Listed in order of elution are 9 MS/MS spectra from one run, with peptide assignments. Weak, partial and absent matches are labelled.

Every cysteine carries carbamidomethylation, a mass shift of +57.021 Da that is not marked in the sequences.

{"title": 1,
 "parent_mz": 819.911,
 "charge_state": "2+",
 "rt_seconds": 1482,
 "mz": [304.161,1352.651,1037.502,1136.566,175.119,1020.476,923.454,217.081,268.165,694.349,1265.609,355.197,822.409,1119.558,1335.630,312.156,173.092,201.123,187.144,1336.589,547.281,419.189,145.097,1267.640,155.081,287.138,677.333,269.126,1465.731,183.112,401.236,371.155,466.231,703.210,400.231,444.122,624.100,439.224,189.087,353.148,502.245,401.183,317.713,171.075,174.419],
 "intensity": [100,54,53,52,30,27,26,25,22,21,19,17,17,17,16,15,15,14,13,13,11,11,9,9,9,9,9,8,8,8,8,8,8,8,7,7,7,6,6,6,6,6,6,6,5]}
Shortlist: unknown

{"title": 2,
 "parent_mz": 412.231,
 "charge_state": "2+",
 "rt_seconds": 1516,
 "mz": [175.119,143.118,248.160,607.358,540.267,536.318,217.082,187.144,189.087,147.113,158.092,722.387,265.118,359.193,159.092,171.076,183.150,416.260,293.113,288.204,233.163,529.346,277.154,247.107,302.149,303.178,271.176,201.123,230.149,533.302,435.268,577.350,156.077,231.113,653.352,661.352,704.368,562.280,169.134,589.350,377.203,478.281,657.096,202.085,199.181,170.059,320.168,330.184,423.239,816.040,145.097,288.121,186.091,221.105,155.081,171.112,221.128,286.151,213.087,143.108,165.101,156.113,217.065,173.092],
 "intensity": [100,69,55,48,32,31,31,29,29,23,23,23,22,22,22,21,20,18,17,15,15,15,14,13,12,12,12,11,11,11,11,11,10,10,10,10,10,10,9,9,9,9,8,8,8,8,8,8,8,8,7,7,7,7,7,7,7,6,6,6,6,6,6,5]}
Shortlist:
#1 GLIYETK, probability 0.90
Modifications: none; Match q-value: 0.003; Order not fixed by the main ion series: G1-L2
Assigned peaks:
143.118  a2
147.113  y1
171.112  b2
230.149  y2-H2O
248.160  y2
359.193  y3-H2O
377.203  y3
540.267  y4
653.352  y5

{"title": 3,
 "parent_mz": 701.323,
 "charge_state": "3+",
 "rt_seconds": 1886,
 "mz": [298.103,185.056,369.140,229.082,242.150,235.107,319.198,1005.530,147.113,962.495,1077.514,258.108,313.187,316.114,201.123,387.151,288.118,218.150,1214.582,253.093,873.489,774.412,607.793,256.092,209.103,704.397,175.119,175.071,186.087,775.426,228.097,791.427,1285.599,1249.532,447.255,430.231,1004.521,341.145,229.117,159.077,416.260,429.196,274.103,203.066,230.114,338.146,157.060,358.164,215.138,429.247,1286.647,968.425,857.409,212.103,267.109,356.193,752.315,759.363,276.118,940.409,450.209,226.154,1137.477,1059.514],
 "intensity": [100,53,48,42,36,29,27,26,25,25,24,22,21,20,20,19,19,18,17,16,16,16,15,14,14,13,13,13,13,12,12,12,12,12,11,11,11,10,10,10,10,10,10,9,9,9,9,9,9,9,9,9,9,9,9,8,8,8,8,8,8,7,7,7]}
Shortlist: no confident match

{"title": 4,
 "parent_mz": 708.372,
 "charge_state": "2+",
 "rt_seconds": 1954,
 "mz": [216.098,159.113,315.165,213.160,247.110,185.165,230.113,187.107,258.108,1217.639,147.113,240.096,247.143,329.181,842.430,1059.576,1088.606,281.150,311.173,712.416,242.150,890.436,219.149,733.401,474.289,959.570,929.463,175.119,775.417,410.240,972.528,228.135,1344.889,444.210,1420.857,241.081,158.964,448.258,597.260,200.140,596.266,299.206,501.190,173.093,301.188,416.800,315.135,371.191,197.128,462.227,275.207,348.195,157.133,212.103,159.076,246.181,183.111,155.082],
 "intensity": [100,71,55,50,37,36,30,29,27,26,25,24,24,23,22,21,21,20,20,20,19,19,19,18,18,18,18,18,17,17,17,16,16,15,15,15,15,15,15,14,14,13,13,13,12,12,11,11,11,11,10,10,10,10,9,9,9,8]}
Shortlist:
#1 SVQELQQEDLVK, probability 0.75
Assigned peaks:
147.113  y1
159.113  a2
187.107  b2
246.181  y2
315.165  b3
371.191  int. QEL
444.210  b4
474.289  y4
501.190  int. QQED
842.430  y7-NH3
972.528  y8

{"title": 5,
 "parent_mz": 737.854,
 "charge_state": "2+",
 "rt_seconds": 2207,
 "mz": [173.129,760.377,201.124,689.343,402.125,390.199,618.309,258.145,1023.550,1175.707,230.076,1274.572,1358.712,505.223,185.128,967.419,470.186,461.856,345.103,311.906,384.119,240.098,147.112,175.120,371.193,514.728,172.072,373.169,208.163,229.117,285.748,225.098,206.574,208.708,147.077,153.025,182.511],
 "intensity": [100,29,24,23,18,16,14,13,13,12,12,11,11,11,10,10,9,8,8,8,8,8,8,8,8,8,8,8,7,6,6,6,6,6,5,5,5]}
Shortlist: none found

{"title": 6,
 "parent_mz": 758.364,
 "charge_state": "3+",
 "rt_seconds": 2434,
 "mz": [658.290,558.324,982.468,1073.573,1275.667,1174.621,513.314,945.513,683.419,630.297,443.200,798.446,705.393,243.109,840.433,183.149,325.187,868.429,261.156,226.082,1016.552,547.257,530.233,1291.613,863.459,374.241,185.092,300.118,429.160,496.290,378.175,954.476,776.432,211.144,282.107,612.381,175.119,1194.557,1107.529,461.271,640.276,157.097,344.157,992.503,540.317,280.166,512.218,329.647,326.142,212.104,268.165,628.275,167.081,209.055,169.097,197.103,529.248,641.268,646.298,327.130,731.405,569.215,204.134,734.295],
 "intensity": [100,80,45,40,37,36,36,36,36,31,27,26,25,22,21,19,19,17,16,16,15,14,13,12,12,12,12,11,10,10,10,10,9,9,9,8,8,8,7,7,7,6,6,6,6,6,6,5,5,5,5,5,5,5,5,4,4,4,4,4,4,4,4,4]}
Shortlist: unidentified

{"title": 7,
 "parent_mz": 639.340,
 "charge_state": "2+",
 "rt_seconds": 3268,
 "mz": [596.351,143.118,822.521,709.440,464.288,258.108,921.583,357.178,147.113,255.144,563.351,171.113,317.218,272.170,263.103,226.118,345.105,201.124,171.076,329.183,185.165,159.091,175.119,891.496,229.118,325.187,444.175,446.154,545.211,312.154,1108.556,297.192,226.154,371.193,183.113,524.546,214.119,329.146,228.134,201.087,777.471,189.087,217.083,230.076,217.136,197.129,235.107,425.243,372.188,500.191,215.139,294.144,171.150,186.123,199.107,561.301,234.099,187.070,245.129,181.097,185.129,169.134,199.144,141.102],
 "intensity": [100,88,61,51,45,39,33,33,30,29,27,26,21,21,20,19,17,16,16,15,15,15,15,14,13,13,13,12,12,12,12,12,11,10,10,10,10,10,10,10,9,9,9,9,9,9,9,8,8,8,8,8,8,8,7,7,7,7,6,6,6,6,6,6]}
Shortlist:
#1 GITDDNVVFGIK, probability 0.85
Modifications: none; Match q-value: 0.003; Order not fixed by the main ion series: G1-I2, T3-D4, D5-V7, G10-I11
Assigned peaks:
143.118  a2
147.113  y1
171.113  b2
317.218  y3
329.146  int. DNV
345.105  int. DDN
444.175  int. DDNV
446.154  int. TDDN
464.288  y4
563.351  y5
891.496  y8
Likely also present: GAEVVLIPAGVPR, 2+, precursor 639.38. Ions: y1 175.119, b3 258.108, y2 272.170, b4 357.178, y6 596.351, y8 822.521, y9 921.583

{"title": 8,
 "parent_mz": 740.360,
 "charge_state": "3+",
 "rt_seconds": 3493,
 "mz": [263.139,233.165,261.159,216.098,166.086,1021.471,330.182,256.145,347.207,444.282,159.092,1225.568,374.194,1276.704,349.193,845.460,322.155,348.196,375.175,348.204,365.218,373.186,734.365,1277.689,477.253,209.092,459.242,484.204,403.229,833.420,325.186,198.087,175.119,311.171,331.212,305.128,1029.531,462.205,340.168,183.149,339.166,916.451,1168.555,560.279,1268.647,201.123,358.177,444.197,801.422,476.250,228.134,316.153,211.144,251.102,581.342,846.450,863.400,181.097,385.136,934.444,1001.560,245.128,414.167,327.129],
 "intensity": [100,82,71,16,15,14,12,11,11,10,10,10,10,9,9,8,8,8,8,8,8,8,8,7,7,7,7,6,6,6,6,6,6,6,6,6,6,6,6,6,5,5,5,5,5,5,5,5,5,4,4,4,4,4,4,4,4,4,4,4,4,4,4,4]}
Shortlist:
#1 EGSAAANQQFSVIDQLNDGVR, probability 0.80
Assigned peaks:
175.119  y1
327.129  b4-H2O
331.212  y3
560.279  y5
734.365  precursor-H2O+++
801.422  y7
916.451  y8
1029.531  y9

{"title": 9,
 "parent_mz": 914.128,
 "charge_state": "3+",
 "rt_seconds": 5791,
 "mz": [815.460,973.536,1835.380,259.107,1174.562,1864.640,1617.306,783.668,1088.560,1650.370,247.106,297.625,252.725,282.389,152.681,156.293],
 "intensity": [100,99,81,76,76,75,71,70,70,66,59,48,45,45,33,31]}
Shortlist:
#1 (+42.01)-SFLDNAYSLVKDSAVDGTPTLSELR, probability 0.60
Assigned peaks:
259.107  b2-H2O
815.460  y7
973.536  y9
1088.560  y10

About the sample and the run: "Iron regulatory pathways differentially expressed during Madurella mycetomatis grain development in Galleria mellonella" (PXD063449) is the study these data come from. Organism of origin: Madurella mycetomatis. Experimental condition: strain: MM55; material: mycelia; treatment: iron limitation; time: 7 days; medium: iron-deplete yeast nitrogen base with glucose and glutamine, pH 6.5; extract: SDS lysate, FASP tryptic digest. Protein digestion was performed with trypsin. Fragment spectra were generated by HCD and measured on Q Exactive.